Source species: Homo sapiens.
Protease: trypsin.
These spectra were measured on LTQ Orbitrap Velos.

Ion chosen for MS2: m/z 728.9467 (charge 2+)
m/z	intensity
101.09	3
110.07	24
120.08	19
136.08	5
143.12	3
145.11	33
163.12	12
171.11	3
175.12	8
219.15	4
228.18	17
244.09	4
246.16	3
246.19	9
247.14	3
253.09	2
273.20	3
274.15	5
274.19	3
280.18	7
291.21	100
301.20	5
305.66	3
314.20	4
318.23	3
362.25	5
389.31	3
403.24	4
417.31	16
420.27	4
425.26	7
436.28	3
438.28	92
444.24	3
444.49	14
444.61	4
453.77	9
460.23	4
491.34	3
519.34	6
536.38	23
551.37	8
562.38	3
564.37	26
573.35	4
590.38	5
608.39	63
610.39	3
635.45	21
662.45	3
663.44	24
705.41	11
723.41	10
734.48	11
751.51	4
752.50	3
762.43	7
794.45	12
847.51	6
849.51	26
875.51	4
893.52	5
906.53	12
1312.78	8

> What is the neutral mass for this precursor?
Neutral mass = 2 × (m/z − 1.00728) = 1455.879 Da.

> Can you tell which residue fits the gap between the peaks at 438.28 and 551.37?
They sit 113.09 apart, and that matches leucine or isoleucine (L/I) (residue mass 113.08).

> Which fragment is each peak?
291.21 (y(1) +K[iTRAQ4plex]), 438.28 (y(2) +F), 551.37 (y(3) +I), 608.39 (y(4) +G), 723.41 (y(5) +D), 794.45 (y(6) +A), 893.52 (y(7) +V), 417.31 (b(1) +[iTRAQ4plex]-K[iTRAQ4plex]), 564.37 (b(2) +F), 663.44 (b(3) +V), 734.48 (b(4) +A), 849.51 (b(5) +D), 425.26 (b(5)(2+)), 906.53 (b(6) +G), 453.77 (b(6)(2+)), 273.20 (y(1)-18), 274.19 (y(1)-17), 420.27 (y(2)-18), 590.38 (y(4)-18), 705.41 (y(5)-18), 875.51 (y(7)-18), 389.31 (a(1)), 536.38 (a(2)), 635.45 (a(3)), 143.12 (int VA-28), 171.11 (int VA), 219.15 (int FV-28), 244.09 (int ADG), 247.14 (int FV), 120.08 (F immonium), 145.11 (tag ion)

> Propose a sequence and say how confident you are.
[iTRAQ4plex]-K[iTRAQ4plex]FVADGIFK[iTRAQ4plex]
Match confidence: 0.99

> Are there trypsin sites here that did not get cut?
1 skipped, after K1.

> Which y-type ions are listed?
y1, y2, y3, y4, y5, y6 and y7.